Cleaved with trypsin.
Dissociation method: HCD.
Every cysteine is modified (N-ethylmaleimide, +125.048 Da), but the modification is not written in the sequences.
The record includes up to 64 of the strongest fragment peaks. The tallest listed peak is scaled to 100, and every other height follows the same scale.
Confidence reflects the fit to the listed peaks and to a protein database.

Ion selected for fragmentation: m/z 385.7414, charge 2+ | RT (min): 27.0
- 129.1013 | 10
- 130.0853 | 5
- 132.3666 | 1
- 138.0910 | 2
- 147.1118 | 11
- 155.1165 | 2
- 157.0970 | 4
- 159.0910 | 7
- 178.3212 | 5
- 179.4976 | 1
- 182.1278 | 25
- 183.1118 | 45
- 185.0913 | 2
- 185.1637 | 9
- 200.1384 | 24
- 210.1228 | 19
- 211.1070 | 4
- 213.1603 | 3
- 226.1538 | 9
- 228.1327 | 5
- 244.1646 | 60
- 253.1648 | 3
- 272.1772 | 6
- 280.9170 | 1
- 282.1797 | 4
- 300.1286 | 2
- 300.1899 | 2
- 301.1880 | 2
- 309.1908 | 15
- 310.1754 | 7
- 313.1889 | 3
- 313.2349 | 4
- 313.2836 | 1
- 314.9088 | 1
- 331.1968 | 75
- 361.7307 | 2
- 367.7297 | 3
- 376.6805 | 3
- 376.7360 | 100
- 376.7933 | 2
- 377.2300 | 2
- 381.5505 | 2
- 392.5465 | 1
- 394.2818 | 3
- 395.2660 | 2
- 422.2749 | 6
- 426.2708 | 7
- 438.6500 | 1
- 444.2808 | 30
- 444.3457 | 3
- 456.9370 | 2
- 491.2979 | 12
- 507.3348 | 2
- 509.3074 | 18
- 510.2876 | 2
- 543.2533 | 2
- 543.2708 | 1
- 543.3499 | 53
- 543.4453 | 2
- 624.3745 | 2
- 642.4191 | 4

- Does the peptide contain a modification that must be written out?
  No, nothing to report.

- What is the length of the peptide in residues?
  It contains 7 residues.

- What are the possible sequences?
  QVVISPK [very strong, 99%]

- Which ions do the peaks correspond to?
  147.1118 (y1); 244.1646 (y2); 331.1968 (y3); 444.2808 (y4); 543.3499 (y5); 272.1772 (y5²⁺); 642.4191 (y6); 228.1327 (b2); 624.3745 (b6); 129.1013 (y1-H2O); 130.0853 (y1-NH3); 226.1538 (y2-H2O); 313.1889 (y3-H2O); 426.2708 (y4-H2O); 210.1228 (b2-H2O); 211.1070 (b2-NH3); 309.1908 (b3-H2O); 310.1754 (b3-NH3); 422.2749 (b4-H2O); 509.3074 (b5-H2O); 510.2876 (b5-NH3); 200.1384 (a2); 376.7360 (prec-H2O²⁺); 377.2300 (prec-NH3²⁺); 157.0970 (SP-CO internal); 185.0913 (SP internal); 185.1637 (VI-CO internal); 213.1603 (VI internal); 282.1797 (VIS-H2O internal); 300.1899 (VIS internal)

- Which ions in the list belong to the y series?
  y1, y2, y3, y4, y5 and y6.